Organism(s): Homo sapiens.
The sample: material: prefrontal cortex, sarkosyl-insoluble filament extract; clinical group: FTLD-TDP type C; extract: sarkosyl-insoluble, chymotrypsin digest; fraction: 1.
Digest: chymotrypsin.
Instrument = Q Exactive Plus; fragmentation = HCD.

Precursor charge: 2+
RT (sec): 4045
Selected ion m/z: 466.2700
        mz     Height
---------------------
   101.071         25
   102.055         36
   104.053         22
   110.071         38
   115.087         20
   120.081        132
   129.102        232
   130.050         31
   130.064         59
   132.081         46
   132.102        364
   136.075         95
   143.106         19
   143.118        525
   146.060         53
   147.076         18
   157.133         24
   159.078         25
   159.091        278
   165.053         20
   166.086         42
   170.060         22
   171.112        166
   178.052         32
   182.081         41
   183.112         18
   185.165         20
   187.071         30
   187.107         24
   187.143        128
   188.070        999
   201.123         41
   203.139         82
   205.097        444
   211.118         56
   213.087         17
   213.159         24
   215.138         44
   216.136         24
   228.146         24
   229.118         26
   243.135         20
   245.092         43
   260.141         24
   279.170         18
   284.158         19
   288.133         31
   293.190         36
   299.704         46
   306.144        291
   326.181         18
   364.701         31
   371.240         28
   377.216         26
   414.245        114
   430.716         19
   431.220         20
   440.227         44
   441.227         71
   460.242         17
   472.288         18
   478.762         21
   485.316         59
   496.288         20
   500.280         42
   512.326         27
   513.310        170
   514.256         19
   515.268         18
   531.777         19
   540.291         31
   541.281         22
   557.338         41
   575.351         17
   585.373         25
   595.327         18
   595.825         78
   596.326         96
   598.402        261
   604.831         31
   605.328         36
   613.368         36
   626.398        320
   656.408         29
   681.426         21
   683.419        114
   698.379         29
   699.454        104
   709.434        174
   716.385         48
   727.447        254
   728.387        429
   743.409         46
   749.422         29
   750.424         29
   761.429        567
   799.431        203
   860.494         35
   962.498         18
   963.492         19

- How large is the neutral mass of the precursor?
  Subtract 1.00728 from the m/z and multiply the result by 2: 930.525 Da.

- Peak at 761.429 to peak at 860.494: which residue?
  It works out to 99.065, which fits valine (V) (residue mass 99.068).

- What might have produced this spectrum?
  AVSRVITW, 99%

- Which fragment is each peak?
  143.118 a2
159.091 imm. W
171.112 b2
205.097 y1
288.133 y2-H2O
306.144 y2
414.245 b4
485.316 a5
496.288 b5-NH3
500.280 y4-H2O
513.310 b5
598.402 a6
626.398 b6
699.454 a7
709.434 b7-H2O
727.447 b7
761.429 y6
860.494 y7

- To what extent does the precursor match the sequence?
  -3.5 ppm, based on a calculated m/z of 466.2716.

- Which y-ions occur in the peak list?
  y1, y2, y6 and y7.

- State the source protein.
  CLIP-associating protein 2 (CLASP2, O75122), residues 821 to 828.